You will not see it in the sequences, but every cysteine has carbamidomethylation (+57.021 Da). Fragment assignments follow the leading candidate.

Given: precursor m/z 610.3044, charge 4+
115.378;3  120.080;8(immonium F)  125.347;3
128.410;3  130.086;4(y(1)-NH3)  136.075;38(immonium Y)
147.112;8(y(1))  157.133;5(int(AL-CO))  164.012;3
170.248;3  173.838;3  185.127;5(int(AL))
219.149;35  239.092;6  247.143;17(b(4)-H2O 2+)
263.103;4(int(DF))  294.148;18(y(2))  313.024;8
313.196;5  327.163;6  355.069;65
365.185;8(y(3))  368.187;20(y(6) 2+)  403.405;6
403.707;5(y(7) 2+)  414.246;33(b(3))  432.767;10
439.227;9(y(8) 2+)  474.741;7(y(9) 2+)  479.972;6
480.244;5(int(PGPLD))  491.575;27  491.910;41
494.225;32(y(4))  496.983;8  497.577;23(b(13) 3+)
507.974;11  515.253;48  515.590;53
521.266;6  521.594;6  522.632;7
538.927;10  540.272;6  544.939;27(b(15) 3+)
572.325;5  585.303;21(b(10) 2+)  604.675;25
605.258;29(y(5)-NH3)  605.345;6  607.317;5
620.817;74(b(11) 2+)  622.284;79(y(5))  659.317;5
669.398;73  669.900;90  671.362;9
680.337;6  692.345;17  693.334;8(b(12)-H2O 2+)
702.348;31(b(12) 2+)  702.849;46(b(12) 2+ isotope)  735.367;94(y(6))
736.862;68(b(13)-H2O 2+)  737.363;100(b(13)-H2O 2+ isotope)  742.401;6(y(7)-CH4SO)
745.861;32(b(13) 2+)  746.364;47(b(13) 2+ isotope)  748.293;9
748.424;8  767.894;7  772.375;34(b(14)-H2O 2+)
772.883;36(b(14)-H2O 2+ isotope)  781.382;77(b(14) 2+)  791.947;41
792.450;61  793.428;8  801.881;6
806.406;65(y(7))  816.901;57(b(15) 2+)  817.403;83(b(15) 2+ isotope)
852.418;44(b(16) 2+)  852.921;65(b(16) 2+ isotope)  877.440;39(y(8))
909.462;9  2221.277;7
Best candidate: REKPGPLDFEAYSAAALQEAM(ox)K
Confidence in the match: 99%
Could also be: none
Bond coverage: 13 of 21 | From protein: F-BAR domain only protein 1 (FCHO1, O14526) | Residues: 260-281 | Species: Homo sapiens | Observed mass: 2437.188 Da | Order not shown by the fragments: R1-K3, P4-E10

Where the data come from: Sample species: Homo sapiens. The fragmentation method was HCD.